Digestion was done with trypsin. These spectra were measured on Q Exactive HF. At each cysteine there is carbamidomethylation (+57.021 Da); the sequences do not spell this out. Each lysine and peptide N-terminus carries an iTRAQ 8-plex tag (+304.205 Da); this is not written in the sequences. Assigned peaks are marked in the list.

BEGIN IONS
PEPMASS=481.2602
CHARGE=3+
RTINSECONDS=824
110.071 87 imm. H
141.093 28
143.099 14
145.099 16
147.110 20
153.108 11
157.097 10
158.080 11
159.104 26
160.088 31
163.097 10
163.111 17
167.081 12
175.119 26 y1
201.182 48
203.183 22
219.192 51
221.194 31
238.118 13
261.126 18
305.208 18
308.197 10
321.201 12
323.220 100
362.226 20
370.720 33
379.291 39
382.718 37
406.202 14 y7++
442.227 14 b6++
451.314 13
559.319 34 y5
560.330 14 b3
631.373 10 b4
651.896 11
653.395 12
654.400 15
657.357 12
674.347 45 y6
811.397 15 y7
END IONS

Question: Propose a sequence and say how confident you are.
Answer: PSAAHDAEIAR
Estimated probability: 99%
Close rivals: n/a

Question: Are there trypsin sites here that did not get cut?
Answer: Missed cleavages: none.

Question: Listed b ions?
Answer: b3, b4 and b6.

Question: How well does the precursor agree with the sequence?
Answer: -2.8 ppm, based on a calculated m/z of 481.2615.

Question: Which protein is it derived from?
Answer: CAP-3 (cap3, B0VYY6), residues 88 to 98 (not unique: other genes encoding it, 2).